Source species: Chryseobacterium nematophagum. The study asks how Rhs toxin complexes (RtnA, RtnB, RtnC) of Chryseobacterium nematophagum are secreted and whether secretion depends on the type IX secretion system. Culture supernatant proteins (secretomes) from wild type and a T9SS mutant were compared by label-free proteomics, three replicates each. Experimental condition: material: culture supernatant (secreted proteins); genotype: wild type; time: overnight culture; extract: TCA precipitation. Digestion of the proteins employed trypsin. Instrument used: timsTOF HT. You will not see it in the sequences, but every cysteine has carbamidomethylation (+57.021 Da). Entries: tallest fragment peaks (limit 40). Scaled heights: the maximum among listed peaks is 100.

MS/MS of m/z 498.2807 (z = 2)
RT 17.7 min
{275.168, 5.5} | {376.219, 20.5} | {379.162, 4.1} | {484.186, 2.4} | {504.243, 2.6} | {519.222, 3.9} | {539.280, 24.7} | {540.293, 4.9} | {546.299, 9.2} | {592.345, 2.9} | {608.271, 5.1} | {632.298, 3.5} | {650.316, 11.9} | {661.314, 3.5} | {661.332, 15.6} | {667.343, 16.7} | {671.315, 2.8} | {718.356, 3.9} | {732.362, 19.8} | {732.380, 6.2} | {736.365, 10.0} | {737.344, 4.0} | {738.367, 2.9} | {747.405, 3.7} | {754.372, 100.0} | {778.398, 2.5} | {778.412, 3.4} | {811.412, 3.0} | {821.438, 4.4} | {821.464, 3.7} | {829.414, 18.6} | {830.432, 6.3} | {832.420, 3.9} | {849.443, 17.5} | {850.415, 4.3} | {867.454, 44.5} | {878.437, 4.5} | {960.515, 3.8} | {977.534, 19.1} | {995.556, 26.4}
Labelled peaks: 275.168 y3 +GAK, 376.219 y4 +T, 539.280 y5 +Y, 667.343 y6 +Q, 754.372 y7 +S, 867.454 y8 +L, 778.412 b7, 849.443 b8 +A, 650.316 y6-NH3, 736.365 y7-H2O, 737.344 y7-NH3, 850.415 y8-NH3, 832.420 b8-NH3, 995.556 precursor, 379.162 int(SQY)
Candidate sequences: {"KLSQYTGAK": "99%"}
Theoretical neutral mass: 994.5447 Da | Explained intensity: 65% | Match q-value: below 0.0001 | Source protein: DegT/DnrJ/EryC1/StrS family aminotransferase (D1632_03530, A0A3M7LEC1) | Protein positions: 43-51 | Organism: Chryseobacterium nematophagum | Order not shown by the fragments: none